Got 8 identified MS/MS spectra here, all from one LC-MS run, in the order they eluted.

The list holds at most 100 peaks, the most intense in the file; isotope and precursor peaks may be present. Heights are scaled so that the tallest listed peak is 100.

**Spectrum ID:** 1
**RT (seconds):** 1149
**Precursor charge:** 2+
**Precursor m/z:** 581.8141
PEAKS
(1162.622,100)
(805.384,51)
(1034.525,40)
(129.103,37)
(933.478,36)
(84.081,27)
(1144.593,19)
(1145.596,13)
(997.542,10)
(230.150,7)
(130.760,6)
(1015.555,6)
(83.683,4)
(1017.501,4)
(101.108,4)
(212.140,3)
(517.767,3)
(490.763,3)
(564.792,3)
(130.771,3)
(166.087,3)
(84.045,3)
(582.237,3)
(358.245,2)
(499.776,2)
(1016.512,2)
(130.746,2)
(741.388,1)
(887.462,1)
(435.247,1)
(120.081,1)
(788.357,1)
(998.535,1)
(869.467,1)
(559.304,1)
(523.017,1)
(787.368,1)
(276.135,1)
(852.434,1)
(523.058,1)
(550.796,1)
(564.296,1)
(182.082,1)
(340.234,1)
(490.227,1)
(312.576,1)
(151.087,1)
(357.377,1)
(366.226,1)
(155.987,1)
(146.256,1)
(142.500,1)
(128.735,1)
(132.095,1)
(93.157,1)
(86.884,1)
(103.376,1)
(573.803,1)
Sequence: KTKPREEQF (prob. 99%)
Mass error: -0.5 ppm
Explained intensity: 72%
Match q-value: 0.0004
Labelled peaks: 1162.622 prec, 805.384 y6, 1034.525 y8, 933.478 y7, 84.081 Imm-K-NH3, 997.542 b8, 230.150 b2, 1017.501 y8-NH3, 101.108 a1, 212.140 b2-H2O, 517.767 y8²⁺, 490.763 b8-NH3²⁺, 166.087 y1, 84.045 Imm-E-H2O, 358.245 b3, 1016.512 y8-H2O, 435.247 b7²⁺, 120.081 Imm-F, 788.357 y6-NH3, 787.368 y6-H2O, 276.135 y2-H2O, 340.234 b3-H2O

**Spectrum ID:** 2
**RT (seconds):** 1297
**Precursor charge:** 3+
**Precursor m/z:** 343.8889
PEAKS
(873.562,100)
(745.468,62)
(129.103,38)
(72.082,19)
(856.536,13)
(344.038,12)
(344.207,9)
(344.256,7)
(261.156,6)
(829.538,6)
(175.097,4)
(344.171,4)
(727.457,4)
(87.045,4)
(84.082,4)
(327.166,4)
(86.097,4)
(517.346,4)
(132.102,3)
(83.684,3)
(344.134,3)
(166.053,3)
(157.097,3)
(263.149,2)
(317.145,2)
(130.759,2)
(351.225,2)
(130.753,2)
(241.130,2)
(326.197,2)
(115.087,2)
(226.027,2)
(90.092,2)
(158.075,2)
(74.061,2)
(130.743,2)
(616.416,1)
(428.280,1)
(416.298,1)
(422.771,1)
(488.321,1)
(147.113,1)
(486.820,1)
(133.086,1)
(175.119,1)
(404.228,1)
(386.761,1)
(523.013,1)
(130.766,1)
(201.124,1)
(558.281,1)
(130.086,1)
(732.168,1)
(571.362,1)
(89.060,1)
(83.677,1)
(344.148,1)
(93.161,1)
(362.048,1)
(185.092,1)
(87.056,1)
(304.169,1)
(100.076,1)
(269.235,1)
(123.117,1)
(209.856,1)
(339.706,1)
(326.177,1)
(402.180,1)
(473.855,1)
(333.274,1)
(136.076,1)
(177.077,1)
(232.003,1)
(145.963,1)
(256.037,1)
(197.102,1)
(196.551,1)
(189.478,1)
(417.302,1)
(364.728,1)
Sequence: GVTRVTIRK (prob. 99%)
Mass error: -0.6 ppm
Explained intensity: 51%
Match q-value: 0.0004
Labelled peaks: 873.562 y7, 129.103 a2, 72.082 Imm-V, 856.536 y7-NH3, 84.082 Imm-K-NH3, 86.097 Imm-L/I, 517.346 y4, 157.097 b2, 74.061 y1²⁺, 616.416 y5, 428.280 y7-H2O²⁺, 416.298 y3, 147.113 y1, 486.820 y8²⁺, 386.761 y6²⁺, 201.124 internal VT, 130.086 y1-NH3, 417.302 y3 iso1

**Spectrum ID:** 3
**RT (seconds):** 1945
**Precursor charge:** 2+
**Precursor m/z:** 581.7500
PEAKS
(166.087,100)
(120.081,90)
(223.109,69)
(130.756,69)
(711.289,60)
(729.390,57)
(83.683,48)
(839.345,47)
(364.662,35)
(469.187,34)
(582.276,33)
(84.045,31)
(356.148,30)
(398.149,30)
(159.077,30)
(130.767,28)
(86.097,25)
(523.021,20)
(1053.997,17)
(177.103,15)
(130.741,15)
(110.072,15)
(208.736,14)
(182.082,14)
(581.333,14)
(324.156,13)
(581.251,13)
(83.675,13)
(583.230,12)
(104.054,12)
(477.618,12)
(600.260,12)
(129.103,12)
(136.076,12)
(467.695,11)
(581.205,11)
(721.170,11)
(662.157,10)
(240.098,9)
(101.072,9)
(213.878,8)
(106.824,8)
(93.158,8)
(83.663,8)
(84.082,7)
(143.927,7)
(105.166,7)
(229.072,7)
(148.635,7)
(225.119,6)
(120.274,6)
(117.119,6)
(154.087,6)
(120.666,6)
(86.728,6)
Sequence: MEHANQQTGF (prob. 99%)
Mass error: -1.6 ppm
Explained intensity: 47%
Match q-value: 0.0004
Labelled peaks: 166.087 y1, 120.081 Imm-F, 223.109 y2, 711.289 b6, 839.345 b7, 469.187 b4, 84.045 Imm-E-H2O, 356.148 b6²⁺, 398.149 b3, 159.077 internal TG, 110.072 Imm-H, 324.156 y3, 104.054 Imm-M, 101.072 Imm-Q

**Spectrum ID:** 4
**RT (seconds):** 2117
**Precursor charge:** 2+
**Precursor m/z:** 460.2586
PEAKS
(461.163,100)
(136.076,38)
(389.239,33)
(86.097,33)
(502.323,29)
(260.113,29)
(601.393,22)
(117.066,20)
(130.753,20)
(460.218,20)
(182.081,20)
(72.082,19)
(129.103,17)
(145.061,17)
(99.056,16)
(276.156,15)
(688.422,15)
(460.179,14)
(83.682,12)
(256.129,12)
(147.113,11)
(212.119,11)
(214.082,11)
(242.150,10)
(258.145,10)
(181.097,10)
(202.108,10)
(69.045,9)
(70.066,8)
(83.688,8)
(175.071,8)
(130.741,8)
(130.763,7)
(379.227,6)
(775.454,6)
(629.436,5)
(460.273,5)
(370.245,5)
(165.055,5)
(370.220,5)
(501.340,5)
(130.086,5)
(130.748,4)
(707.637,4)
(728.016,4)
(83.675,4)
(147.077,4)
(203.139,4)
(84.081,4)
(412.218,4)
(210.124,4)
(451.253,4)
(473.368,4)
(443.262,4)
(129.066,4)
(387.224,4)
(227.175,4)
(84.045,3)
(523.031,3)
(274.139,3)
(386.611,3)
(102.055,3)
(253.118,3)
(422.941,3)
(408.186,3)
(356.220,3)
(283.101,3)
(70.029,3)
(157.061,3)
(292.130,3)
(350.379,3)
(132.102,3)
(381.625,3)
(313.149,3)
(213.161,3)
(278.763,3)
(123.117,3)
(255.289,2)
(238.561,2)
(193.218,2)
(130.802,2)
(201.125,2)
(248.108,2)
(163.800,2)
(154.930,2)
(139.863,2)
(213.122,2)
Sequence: GSSSVILEK (prob. 99%)
Mass error: +0.5 ppm
Explained intensity: 38%
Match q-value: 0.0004
Labelled peaks: 389.239 y3, 86.097 Imm-L/I, 502.323 y4, 601.393 y5, 117.066 a2, 72.082 Imm-V, 129.103 y1-H2O, 145.061 b2, 276.156 y2, 688.422 y6, 256.129 internal SSV-H2O, 147.113 y1, 214.082 b3-H2O, 258.145 y2-H2O, 379.227 y7-H2O²⁺, 775.454 y7, 130.086 y1-NH3, 84.081 Imm-K-NH3, 451.253 prec-H2O²⁺, 387.224 internal SSVI, 84.045 Imm-E-H2O, 274.139 internal SSV, 102.055 Imm-E, 356.220 internal ILE

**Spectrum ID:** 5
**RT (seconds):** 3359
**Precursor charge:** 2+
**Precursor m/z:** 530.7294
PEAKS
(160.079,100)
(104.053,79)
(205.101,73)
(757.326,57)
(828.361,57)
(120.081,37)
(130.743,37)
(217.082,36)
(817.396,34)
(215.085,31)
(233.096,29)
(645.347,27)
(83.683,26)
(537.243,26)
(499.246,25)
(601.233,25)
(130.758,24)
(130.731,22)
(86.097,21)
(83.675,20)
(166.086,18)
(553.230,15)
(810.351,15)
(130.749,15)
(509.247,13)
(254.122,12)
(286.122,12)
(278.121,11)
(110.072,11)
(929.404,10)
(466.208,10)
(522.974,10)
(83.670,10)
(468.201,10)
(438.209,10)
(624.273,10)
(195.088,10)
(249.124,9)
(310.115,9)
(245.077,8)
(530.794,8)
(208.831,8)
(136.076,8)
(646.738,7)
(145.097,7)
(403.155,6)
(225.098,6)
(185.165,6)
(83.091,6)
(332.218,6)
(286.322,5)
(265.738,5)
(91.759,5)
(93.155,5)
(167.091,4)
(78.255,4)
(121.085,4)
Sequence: MTAGVDGHSW (prob. 99%)
Mass error: -0.1 ppm
Explained intensity: 37%
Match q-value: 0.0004
Labelled peaks: 104.053 Imm-M, 205.101 y1, 757.326 y7, 828.361 y8, 215.085 b2-H2O, 233.096 b2, 601.233 y5, 810.351 y8-H2O, 286.122 b3-H2O, 110.072 Imm-H, 929.404 y9, 468.201 y4-H2O, 310.115 internal DGH

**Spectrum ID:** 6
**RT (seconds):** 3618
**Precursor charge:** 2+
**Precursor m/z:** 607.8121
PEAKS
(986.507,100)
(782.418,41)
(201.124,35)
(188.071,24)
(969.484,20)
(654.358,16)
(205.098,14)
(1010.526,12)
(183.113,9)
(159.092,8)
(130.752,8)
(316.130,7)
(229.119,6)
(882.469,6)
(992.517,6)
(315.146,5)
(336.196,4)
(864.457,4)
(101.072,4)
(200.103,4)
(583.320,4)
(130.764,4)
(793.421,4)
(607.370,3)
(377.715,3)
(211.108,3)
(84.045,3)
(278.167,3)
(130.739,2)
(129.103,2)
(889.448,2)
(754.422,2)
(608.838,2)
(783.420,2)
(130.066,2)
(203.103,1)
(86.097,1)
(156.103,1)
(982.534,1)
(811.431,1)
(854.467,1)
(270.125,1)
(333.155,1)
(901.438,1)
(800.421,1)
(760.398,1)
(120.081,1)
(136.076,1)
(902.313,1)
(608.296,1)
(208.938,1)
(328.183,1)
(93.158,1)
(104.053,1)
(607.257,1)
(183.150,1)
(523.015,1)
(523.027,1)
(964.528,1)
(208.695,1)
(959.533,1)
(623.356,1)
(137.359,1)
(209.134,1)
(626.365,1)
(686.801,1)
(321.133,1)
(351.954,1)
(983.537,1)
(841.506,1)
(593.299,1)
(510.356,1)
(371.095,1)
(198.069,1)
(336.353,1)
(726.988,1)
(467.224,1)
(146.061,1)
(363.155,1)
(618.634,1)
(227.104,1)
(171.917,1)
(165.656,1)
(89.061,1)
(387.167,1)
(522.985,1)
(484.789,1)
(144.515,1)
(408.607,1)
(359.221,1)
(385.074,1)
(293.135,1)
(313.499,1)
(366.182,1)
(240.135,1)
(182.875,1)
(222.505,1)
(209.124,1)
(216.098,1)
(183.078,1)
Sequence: EVPERTVAQW (prob. 90%)
Mass error: +0.4 ppm
Explained intensity: 66%
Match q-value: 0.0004
Labelled peaks: 986.507 y8, 201.124 a2, 969.484 y8-NH3, 654.358 internal PERTVA, 205.098 y1, 1010.526 b9, 159.092 Imm-W, 316.130 y2-NH3, 229.119 b2, 882.469 b8, 992.517 b9-H2O, 315.146 y2-H2O, 864.457 b8-H2O, 101.072 Imm-Q, 200.103 internal AQ, 583.320 internal PERTV, 793.421 b7-H2O, 211.108 b2-H2O, 84.045 Imm-E-H2O, 889.448 y7, 982.534 a9, 811.431 b7, 333.155 y2, 983.537 a9 iso1, 593.299 b5-H2O, 227.104 internal PE, 387.167 y3-NH3

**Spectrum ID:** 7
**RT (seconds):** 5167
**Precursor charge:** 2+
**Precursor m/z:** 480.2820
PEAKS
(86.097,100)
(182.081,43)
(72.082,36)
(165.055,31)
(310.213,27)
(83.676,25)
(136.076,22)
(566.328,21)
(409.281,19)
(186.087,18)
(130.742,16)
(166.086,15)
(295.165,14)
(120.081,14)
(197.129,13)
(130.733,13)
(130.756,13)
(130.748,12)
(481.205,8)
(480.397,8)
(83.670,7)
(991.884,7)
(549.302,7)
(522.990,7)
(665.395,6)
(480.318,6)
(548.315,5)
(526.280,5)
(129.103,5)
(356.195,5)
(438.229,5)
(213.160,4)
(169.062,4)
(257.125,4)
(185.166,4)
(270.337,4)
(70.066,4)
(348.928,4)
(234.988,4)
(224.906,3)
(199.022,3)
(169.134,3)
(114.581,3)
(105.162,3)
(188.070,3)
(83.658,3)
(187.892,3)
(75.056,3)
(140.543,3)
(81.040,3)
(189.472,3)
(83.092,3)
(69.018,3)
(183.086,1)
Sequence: GQAPVLVIY (prob. 99%)
Mass error: +0.7 ppm
Explained intensity: 58%
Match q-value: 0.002
Labelled peaks: 86.097 Imm-L/I, 182.081 y1, 72.082 Imm-V, 310.213 internal PVL, 136.076 Imm-Y, 566.328 b6, 409.281 internal PVLV, 186.087 b2, 295.165 y2, 197.129 internal PV, 549.302 b6-NH3, 665.395 b7, 548.315 b6-H2O, 213.160 internal VL, 169.062 b2-NH3, 257.125 b3, 185.166 internal VL-CO, 70.066 Imm-P, 169.134 internal PV-CO, 183.086 y1 iso1

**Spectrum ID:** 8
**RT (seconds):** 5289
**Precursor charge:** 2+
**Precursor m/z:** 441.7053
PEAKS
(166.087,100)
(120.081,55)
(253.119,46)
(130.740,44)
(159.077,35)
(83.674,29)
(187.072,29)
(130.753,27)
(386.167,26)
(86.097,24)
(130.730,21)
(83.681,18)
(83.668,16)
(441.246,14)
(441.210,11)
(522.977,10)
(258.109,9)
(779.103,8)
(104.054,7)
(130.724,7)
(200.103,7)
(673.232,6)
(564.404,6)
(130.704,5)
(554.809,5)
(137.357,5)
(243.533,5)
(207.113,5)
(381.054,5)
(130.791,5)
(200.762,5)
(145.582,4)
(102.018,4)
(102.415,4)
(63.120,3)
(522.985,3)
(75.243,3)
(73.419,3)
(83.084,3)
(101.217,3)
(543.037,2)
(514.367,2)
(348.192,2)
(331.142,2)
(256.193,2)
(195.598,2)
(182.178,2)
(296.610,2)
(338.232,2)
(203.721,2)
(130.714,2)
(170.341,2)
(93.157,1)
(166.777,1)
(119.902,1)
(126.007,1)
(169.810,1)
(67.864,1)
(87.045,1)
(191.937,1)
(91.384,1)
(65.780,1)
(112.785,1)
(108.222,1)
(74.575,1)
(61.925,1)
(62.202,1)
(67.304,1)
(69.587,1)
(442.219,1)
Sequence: DAAAGMLSF (prob. 98%)
Mass error: +0.8 ppm
Explained intensity: 51%
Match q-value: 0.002
Labelled peaks: 166.087 y1, 120.081 Imm-F, 253.119 y2, 159.077 a2, 187.072 b2, 386.167 b5, 86.097 Imm-L/I, 258.109 b3, 104.054 Imm-M, 200.103 internal AAG, 348.192 y3-H2O, 331.142 internal AAGM

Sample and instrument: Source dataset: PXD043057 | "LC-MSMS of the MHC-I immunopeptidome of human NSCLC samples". Source organism: Homo sapiens. Proteogenomic study of the MHC class I immunopeptidome of primary non-small cell lung cancer tumors, using sample-specific RNA-seq databases to identify MHC I-associated peptides and classify them as mutated or unmutated tumor antigens. All runs are tumor samples from individual patients, some injected twice, with no treatment or control groups. The sample: material: lung tumor tissue; clinical group: non-small cell lung carcinoma; extract: MHC class I immunoprecipitation (W6/32), eluted peptides. The experiment did not involve protease digestion of the sample. Data acquired on orbitrap.